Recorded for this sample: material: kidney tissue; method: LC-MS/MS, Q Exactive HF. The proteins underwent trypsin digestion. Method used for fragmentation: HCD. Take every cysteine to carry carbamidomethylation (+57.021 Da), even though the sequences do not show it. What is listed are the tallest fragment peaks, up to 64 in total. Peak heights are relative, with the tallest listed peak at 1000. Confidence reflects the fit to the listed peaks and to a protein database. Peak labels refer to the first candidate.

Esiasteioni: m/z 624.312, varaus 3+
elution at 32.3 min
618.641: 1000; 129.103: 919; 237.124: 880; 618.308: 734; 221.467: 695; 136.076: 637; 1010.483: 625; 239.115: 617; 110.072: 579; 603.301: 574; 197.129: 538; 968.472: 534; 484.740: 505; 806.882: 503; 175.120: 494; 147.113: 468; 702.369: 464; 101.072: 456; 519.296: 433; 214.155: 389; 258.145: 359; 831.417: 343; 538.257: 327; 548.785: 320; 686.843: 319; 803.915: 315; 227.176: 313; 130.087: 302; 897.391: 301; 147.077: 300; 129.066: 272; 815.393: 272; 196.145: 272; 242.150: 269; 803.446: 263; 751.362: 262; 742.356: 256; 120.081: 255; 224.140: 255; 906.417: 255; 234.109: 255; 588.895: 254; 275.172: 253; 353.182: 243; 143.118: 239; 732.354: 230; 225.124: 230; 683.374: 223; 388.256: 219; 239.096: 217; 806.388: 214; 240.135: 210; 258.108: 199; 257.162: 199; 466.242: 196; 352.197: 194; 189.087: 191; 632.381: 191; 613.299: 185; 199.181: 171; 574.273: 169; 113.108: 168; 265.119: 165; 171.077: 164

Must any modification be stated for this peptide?
Modifications to report: none.

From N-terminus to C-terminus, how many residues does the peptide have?
14 residues.

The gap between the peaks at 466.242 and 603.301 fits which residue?
The spacing of 137.059 matches histidine (H), whose residue mass is 137.059.

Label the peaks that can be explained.
y1 = 175.12 | y3 = 466.24 | y4 = 603.30 | y5 = 702.37 | y6 = 831.42 | y7 = 968.47 | y7 2+ = 484.74 | y8 2+ = 548.79 | y10 2+ = 686.84 | y11 2+ = 751.36 | y12 2+ = 815.39 | b2 = 242.15 | y11-H2O 2+ = 742.36 | y12-H2O 2+ = 806.39 | y12-NH3 2+ = 806.88 | b2-H2O = 224.14 | b2-NH3 = 225.12 | b3-H2O = 352.20 | b3-NH3 = 353.18 | a1 = 101.07 | a2 = 214.16 | precursor-H2O 3+ = 618.31 | precursor-NH3 3+ = 618.64 | internal-EK-H2O = 240.14 | internal-QE = 258.11 | internal-EK = 258.15 | immonium H = 110.07 | immonium F = 120.08 | immonium Y = 136.08

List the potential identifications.
  QLQEFEKHEVHQYR, probability 99%

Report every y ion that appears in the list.
y1, y3, y4, y5, y6, y7, y8, y10, y11 and y12.